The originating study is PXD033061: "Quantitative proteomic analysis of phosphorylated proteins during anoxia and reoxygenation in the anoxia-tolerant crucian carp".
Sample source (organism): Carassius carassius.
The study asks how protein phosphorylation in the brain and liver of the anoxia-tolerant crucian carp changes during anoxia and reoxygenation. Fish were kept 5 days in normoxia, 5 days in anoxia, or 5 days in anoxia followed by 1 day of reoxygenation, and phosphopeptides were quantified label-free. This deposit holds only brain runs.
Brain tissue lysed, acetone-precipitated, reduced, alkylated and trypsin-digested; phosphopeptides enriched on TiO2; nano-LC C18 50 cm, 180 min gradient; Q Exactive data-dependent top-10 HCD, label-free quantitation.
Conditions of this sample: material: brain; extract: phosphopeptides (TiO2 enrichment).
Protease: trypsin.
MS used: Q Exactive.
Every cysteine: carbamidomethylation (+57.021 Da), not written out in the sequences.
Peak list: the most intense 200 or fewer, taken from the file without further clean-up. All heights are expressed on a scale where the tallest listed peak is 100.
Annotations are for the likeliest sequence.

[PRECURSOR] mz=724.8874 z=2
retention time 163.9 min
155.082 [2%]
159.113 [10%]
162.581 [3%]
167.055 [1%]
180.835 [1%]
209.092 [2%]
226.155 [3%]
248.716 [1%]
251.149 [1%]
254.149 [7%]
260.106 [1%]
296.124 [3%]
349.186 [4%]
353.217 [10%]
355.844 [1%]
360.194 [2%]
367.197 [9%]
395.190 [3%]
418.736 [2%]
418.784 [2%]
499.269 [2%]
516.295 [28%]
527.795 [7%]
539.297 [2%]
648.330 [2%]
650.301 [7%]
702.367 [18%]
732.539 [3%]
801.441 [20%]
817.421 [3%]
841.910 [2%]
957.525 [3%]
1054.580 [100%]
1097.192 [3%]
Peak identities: 1054.580: y9, 516.295: y4, 801.441: y6, 702.367: y5, 353.217: int(VPGV), 367.197: a4, 254.149: int(VPG), 527.795: y9²⁺, 395.190: b4, 957.525: y8, 296.124: b3, 648.330: b7, 499.269: y4-NH3, 155.082: int(PG), 539.297: int(PGVVW), 209.092: b2
Potential peptides:
1. (pyro)-QPSVPGVVWPPFR (confident)
Mods: cyclisation to pyroglutamate on the N-terminus
Chemical formula: C71H101N17O16
Share of listed intensity explained: 81%
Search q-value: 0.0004
Observed mass: 1447.760 Da